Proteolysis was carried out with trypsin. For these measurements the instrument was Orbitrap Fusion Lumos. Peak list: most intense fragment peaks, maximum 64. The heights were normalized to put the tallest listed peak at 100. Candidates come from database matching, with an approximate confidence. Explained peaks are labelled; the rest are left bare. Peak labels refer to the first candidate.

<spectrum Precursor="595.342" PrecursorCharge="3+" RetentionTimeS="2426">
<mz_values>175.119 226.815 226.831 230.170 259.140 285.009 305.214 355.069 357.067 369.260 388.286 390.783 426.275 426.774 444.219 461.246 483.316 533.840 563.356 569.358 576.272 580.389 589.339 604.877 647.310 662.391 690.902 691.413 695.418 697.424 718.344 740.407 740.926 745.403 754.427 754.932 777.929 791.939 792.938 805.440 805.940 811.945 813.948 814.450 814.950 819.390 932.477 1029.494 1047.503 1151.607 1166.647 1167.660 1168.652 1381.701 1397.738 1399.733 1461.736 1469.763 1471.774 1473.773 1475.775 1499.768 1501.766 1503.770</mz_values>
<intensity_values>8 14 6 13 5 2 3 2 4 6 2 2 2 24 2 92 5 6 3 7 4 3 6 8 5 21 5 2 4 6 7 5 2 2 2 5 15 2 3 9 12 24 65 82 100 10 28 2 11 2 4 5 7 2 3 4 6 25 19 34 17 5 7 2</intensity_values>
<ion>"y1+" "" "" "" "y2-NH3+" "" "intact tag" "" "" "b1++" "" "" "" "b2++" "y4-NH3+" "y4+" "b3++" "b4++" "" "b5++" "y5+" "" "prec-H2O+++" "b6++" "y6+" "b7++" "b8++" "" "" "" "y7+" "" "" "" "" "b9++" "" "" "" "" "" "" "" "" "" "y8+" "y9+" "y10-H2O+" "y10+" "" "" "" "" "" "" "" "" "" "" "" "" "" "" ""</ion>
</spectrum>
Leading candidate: [+304.2071]-K[+304.2071]DLTAADGQTR
How sure: 99%
Share of listed intensity explained: 34%
Bonds covered: 10 of 10
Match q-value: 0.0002